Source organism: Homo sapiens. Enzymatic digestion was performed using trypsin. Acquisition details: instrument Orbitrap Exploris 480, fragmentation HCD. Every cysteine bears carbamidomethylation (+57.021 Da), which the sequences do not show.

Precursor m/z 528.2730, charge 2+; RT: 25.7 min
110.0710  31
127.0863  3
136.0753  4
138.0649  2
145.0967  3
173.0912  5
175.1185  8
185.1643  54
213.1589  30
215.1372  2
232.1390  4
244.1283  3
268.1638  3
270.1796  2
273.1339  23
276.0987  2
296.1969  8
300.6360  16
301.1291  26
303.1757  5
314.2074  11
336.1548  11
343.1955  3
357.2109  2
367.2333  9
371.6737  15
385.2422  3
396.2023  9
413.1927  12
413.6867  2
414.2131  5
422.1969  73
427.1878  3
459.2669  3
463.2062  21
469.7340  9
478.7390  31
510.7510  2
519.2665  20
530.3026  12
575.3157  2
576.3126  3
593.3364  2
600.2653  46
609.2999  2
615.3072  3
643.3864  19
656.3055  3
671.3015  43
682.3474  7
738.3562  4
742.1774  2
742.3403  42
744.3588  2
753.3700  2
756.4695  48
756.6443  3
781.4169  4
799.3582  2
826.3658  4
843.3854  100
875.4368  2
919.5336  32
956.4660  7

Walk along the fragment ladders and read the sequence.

Taking the precursor at m/z 528.2730 with its charge of 2+, we get a neutral mass of 1054.531 Da.

The y series is read from the C-terminus and starts from water plus a proton (19.018):
y1 175.1185: +156.1007 = R
y2 232.1390: +57.0205 = G
y3 303.1757: +71.0367 = A
y4 463.2062: +160.0305 = C(+57.02)
y5 600.2653: +137.0591 = H
y6 671.3015: +71.0362 = A
y7 742.3403: +71.0388 = A
y8 843.3854: +101.0451 = T
y9 956.4660: +113.0806 = L/I
The last y ion falls 99.07 short of MH+, which corresponds to V

b series, N-terminal end first, starting from the mass of a proton (1.007):
b2 213.1589: +212.1516 = possibly L/I + V
b3 314.2074: +101.0485 = T
b4 385.2422: +71.0348 = A
b6 593.3364: +208.0942 = possibly A + H
b7 753.3700: +160.0336 = C(+57.02)
End of the b ladder to MH+ - H2O: 284.16 = possibly Q + R

Answer: the peptide is VLTAAHCAGR, with calculated mass 1054.534 Da. These steps cannot tell L from I.

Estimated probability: 0.99
Marked peaks:
843.3854 y8
422.1969 y8(2+)
185.1643 a2
600.2653 y5
671.3015 y6
742.3403 y7
110.0710 Imm-H
478.7390 y9(2+)
213.1589 b2
463.2062 y4
519.2665 prec-H2O(2+)
300.6360 y5(2+)
371.6737 y7(2+)
413.1927 y8-H2O(2+)
336.1548 y6(2+)
314.2074 b3
469.7340 y9-H2O(2+)
367.2333 b4-H2O
175.1185 y1
296.1969 b3-H2O
956.4660 y9
303.1757 y3
173.0912 internal-TA
826.3658 y8-NH3
232.1390 y2
244.1283 internal-TAA
385.2422 b4
145.0967 internal-TA-CO
215.1372 internal-LT
753.3700 b7
413.6867 y8-NH3(2+)
593.3364 b6
357.2109 internal-LTAA